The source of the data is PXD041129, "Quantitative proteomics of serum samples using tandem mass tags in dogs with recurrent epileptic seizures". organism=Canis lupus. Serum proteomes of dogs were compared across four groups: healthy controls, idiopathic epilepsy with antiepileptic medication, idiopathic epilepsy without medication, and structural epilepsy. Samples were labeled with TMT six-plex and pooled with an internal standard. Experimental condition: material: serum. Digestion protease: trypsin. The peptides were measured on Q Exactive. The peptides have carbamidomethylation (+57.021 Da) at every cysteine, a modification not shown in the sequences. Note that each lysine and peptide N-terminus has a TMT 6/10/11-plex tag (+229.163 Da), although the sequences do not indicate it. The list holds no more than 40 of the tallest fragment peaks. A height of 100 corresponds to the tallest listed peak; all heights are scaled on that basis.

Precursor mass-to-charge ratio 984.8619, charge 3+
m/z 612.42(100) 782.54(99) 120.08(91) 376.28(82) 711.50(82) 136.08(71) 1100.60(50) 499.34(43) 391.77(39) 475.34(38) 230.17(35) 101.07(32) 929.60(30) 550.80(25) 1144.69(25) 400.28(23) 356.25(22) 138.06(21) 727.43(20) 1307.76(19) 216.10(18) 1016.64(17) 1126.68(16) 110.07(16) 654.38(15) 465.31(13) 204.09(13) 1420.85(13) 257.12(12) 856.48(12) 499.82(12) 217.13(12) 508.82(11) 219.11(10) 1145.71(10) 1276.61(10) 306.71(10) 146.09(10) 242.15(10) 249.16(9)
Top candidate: no peptide assigned
Measured neutral mass: 2951.564 Da